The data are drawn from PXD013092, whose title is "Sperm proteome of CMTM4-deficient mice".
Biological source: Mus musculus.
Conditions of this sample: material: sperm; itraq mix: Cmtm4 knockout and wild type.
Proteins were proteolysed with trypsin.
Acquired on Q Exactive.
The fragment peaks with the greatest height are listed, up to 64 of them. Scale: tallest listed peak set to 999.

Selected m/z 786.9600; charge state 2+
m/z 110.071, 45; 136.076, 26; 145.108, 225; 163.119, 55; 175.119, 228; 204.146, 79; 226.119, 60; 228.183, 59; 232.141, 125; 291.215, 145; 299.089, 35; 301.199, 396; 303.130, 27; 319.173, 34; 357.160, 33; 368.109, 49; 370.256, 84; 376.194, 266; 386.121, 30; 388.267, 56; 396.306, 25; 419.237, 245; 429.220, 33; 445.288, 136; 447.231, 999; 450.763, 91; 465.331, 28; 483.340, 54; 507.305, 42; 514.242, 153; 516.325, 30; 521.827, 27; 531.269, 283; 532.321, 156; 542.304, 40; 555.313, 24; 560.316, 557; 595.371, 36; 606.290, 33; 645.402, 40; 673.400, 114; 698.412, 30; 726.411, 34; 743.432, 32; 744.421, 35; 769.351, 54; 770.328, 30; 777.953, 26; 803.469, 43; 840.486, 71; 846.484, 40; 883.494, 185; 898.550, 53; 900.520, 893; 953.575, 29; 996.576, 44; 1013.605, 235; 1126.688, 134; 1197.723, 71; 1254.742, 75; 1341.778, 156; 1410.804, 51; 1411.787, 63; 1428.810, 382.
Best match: (+144.10)-SSGALLPK(+144.10)PQMR, almost certain
Calculated mass: 1571.9061 Da | Error: -0.4 ppm | Bond coverage: 9 of 11 | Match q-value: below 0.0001 | Source protein: Cytochrome c oxidase subunit 6C (Cox6c, Q9CPQ1) | Location: 2-13 | Protein's organism: Mus musculus | Observed mass: 1571.905 Da
Interpreted peaks: 145.108: whole tag, 175.119: y1, 204.146: a1, 226.119: int. PQ, 232.141: b1, 319.173: b2, 357.160: int. PQM, 370.256: int. PK(+144.10), 376.194: b3, 419.237: a4, 429.220: b4-H2O, 447.231: b4, 450.763: y6(2+), 483.340: int. LPK(+144.10), 507.305: y7(2+), 514.242: y4-NH3, 521.827: b8(2+), 531.269: y4, 532.321: a5, 542.304: b5-H2O, 560.316: b5, 595.371: int. PK(+144.10)PQ, 645.402: a6, 673.400: b6, 726.411: int. PK(+144.10)PQM, 777.953: p-H2O(2+), 803.469: y5, 883.494: y6-NH3, 900.520: y6, 996.576: y7-NH3, 1013.605: y7, 1126.688: y8, 1197.723: y9, 1254.742: y10, 1341.778: y11